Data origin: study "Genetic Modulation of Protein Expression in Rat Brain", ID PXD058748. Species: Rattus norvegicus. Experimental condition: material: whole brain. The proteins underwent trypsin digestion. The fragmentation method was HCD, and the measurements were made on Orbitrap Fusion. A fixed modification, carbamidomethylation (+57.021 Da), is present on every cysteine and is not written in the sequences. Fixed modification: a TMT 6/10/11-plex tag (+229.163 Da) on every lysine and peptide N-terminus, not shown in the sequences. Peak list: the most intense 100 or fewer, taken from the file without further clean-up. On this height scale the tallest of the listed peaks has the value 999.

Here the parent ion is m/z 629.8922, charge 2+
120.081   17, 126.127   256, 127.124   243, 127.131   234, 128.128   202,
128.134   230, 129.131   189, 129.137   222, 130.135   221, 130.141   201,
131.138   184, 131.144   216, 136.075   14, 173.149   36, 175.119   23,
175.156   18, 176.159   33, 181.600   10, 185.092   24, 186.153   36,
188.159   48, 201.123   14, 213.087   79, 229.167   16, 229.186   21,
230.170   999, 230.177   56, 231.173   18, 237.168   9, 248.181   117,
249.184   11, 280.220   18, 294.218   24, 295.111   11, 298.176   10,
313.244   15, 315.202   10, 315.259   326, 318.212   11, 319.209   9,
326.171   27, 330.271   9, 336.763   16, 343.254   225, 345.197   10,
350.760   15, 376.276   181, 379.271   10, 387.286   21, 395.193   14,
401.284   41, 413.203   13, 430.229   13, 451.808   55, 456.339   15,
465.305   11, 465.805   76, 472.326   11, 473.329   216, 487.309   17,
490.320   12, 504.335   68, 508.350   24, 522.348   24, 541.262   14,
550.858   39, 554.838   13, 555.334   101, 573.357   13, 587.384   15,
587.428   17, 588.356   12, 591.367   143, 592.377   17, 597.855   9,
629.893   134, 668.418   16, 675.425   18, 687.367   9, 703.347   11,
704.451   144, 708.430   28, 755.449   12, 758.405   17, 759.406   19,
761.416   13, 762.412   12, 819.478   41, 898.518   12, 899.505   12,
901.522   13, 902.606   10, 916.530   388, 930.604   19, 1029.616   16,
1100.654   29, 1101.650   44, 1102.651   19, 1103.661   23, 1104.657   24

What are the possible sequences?
IPDISQK [99%]

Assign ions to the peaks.
126.127 = reporter ion, 127.124 = reporter ion, 127.131 = reporter ion, 128.128 = reporter ion, 128.134 = reporter ion, 129.131 = reporter ion, 129.137 = reporter ion, 130.135 = reporter ion, 130.141 = reporter ion, 131.138 = reporter ion, 131.144 = reporter ion, 230.170 = whole tag, 231.173 = whole tag 13C, 315.259 = a1, 326.171 = internal PDI, 343.254 = b1, 376.276 = y1, 413.203 = internal PDIS, 487.309 = y2-17, 504.335 = y2, 541.262 = internal PDISQ, 555.334 = b3, 573.357 = y3-18, 591.367 = y3, 629.893 = p^2+, 668.418 = b4, 704.451 = y4, 755.449 = b5, 819.478 = y5, 898.518 = y6-18, 899.505 = y6-17, 916.530 = y6